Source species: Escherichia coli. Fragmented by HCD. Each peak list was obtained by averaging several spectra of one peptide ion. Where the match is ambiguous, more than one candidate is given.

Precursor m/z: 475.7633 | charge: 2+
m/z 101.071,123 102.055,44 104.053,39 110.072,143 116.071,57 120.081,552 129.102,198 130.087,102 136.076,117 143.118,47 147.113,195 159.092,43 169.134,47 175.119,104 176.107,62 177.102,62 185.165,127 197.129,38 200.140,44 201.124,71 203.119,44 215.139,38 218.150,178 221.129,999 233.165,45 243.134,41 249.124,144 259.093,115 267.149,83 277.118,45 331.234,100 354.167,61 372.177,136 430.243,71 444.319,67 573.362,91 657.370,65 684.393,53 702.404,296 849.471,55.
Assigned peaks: 147.113 is y1, 218.150 is y2, 331.234 is y3, 444.319 is y4, 573.362 is y5, 702.404 is y6, 849.471 is y7, 249.124 is b2, 129.102 is y1-H2O, 130.087 is y1-NH3, 200.140 is y2-H2O, 201.124 is y2-NH3, 684.393 is y6-H2O, 221.129 is a2, 215.139 is EL-CO internal, 243.134 is EL internal, 259.093 is EE internal, 277.118 is FE internal, 354.167 is EEL-H2O internal, 372.177 is EEL internal, 102.055 is imm E, 120.081 is imm F
Best hit: TFEELLAK, almost certain, 99%
Matched intensity: 73% | Protein: Nitrite reductase (NADH) large subunit (nirB, P08201) | Protein positions: 507-514 | Species: Escherichia coli | Order not shown by the fragments: none